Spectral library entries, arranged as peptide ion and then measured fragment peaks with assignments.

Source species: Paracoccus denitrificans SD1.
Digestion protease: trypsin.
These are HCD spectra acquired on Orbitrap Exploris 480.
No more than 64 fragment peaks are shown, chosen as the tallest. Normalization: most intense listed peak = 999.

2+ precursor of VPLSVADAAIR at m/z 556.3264
84.045 48
84.081 17
86.097 274 immonium L/I
89.161 51
97.364 34
98.061 17
101.071 71
101.725 23
102.055 13
104.053 30
105.066 49
110.072 95
115.087 14
120.081 60
126.055 17
129.102 46
136.076 72
141.102 13
143.118 39
147.113 29
157.097 48
159.092 40
169.097 44
169.133 257 a2
175.119 109 y1
181.060 15
183.149 505 int PL-CO
185.092 15
197.128 396 b2
201.124 26 int LS
211.144 345 int PL
216.098 58
226.117 13
258.144 13 int SVA
271.176 14 y2-NH3
280.165 82 int PLS-H2O
282.181 15
288.203 13 y2
295.140 16
298.176 136 int PLS
310.211 65 b3
351.239 13
359.239 32 y3
369.249 37 a4
379.234 106 b4-H2O
397.244 102 b4
430.277 234 y4
449.276 50
478.304 25 b5-H2O
497.787 157 y10-H2O^2+
506.793 451 y10^2+
512.269 30
545.304 142 y5
616.340 387 y6
715.409 252 y7
729.458 36
784.425 31 y8-H2O
797.417 17
800.489 30
802.441 999 y8
803.296 15
897.552 174
915.525 523 y9
1012.577 119 y10
Reliability: 0.99

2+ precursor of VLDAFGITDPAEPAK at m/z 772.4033
110.947 52
120.081 137 immonium F
127.288 26
129.102 40 y1-H2O
141.102 26 int PA-CO
147.113 86 y1
159.076 25 int DA-CO
169.097 46 int PA
171.113 30 int GI
185.165 601 a2
187.071 52 int DA
191.118 40 int AF-CO
213.160 353 b2
218.150 32 y2
219.113 75 int AF
229.118 69 int LD
239.175 25
276.134 35 int AFG
286.140 60
287.211 26
297.192 37 y3-H2O
298.139 83 int PAE
300.155 160 int LDA
315.203 748 y3
318.181 49 int FGI
328.186 640 b3
334.139 186 int DAF
371.229 104 a4
389.217 31 int AFGI
391.161 118 int DAFG
399.223 224 b4
419.229 75 int FGIT
426.234 53 y4-H2O
430.236 41
433.208 125
444.246 63 y4
447.223 79 int LDAF
476.250 35
490.227 51
501.268 68
504.245 83
514.207 39
515.280 30 y5
518.296 89 a5
534.254 29
546.294 57 b5
575.322 26 a6
585.303 26 b6-H2O
594.322 26 y6-H2O
603.314 104 b6
612.335 999 y6
684.321 117
688.404 28 a7
716.399 38 b7
727.361 162 y7
728.373 38
828.409 625 y8
831.387 72
928.468 31
941.493 172 y9
998.515 965 y10
1145.584 450 y11
1216.619 152 y12
1331.647 298 y13
Reliability: 0.99

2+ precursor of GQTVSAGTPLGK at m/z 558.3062
81.153 19
81.157 36
84.045 35 immonium Q-NH3
84.082 29 immonium K-NH3
86.097 29 immonium L/I
97.362 35
101.072 17 immonium Q
110.072 22
129.066 128 int AG
129.102 108 y1-H2O
130.087 24 y1-NH3
141.066 70
147.113 37 y1
152.034 36
155.118 23
158.092 36 a2
169.061 370 b2-NH3
173.128 221 int TV-CO
186.087 790 b2
186.123 53 y2-H2O
201.123 133 int TV
204.134 275 y2
241.130 28
243.108 57
252.098 60
259.142 19 a3
261.157 22
268.164 33 int PLG
269.125 434 b3-H2O
270.108 87 b3-NH3
287.135 366 b3
301.186 19
317.217 31 y3
323.171 168
340.198 121
341.181 21
351.165 35
358.209 19
368.193 179 b4-H2O
382.170 17
392.154 24
396.262 34 y4-H2O
414.271 820 y4
414.326 36
426.232 18
427.193 18
455.225 22 b5-H2O
456.760 113 y10-H2O^2+
515.318 68 y5
527.282 23
540.788 56
549.299 19 parent-H2O^2+
554.329 25 y6-H2O
572.340 287 y6
625.370 22 y7-H2O
643.378 204 y7
712.396 85 y8-H2O
730.409 999 y8
730.540 33
811.463 19 y9-H2O
829.480 246 y9
912.520 24 y10-H2O
930.523 403 y10
1036.743 17
Reliability: 0.99

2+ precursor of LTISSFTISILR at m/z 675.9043
97.362 146
102.055 39
104.054 42
110.072 162
113.731 39
120.081 288 immonium F
136.076 279
142.122 120
147.112 33
152.107 36
157.133 44
159.092 67
159.113 29
169.133 53
171.149 69
173.129 65 int IS-CO
175.119 252 y1
176.424 30
185.128 63
187.144 454 a2
197.128 267 b2-H2O
199.144 118
201.123 194 int IS
207.112 130 int SF-CO
215.139 490 b2
235.107 43 int SF
244.092 57
261.126 30
270.145 45
288.201 50 y2
304.130 51
310.212 170 b3-H2O
401.287 36 y3
459.774 40 y8-H2O^2+
460.288 36
488.322 166 y4
575.314 55
601.400 140 y5
646.356 41
691.311 33
702.454 255 y6
756.299 39
832.459 40
849.522 253 y7
869.416 66
926.400 43
929.563 42
936.553 465 y8
937.538 182
1005.580 51 y9-H2O
1023.581 999 y9
1136.667 395 y10
1237.715 73 y11
Reliability: 0.99